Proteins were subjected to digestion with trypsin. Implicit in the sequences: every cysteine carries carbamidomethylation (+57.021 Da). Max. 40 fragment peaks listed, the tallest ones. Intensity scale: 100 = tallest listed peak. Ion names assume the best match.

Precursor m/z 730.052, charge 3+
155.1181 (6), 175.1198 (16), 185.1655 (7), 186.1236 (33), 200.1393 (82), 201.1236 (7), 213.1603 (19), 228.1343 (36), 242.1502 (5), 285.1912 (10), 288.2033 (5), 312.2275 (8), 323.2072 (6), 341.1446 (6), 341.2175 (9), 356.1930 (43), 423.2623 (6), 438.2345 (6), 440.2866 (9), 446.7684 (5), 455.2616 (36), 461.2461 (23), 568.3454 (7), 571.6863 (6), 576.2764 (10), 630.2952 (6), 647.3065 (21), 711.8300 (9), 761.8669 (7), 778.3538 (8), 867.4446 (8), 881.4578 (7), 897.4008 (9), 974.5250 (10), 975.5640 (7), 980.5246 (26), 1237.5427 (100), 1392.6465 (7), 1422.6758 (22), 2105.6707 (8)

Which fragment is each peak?
* 175.1198 = y1 +R
* 461.2461 = y4 +TNA
* 576.2764 = y5 +D
* 647.3065 = y6 +A
* 897.4008 = y8 +SY
* 1237.5427 = y11 +PNE
* 711.8300 = y13 2+ +GK
* 867.4446 = y16 2+ +LVV
* 228.1343 = b2 +NI
* 356.1930 = b3 +Q
* 455.2616 = b4 +V
* 568.3454 = b5 +L
* 438.2345 = b4-NH3
* 200.1393 = a2
* 185.1655 = internal VL-CO
* 186.1236 = internal GK
* 213.1603 = internal VL
* 242.1502 = internal IQ
* 285.1912 = internal VGK
* 312.2275 = internal VLV
* 341.1446 = internal PNE
* 341.2175 = internal IQV
* 440.2866 = internal QVLV

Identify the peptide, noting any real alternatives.
NIQVLVVGKPNESYADTNAR (firm, 99%)